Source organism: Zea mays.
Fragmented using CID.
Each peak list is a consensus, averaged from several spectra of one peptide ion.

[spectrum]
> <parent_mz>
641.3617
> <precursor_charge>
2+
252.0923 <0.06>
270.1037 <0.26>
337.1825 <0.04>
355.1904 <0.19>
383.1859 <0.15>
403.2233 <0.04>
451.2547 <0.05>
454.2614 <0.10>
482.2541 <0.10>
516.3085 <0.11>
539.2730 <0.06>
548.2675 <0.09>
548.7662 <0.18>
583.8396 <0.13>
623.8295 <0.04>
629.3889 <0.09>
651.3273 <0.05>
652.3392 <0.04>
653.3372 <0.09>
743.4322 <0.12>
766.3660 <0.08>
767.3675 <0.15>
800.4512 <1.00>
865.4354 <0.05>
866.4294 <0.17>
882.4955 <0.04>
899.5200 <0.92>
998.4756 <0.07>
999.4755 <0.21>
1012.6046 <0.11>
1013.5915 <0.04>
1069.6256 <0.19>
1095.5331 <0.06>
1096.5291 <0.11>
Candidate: DPGLVGNLLVER (firm)
Modified residues: none | Monoisotopic mass: 1280.7089 Da | Bond coverage: 9 of 11
Marked peaks: y7 800.4512, y8 899.5200, b3 270.1037, a4 355.1904, y10 1069.6256, b4 383.1859, y11++ 583.8396, y6 743.4322, y4 516.3085, y9 1012.6046, b5 482.2541, a5 454.2614, y5 629.3889, b6 539.2730, b3-H2O 252.0923, y9 iso1 1013.5915, y8-NH3 882.4955, y3 403.2233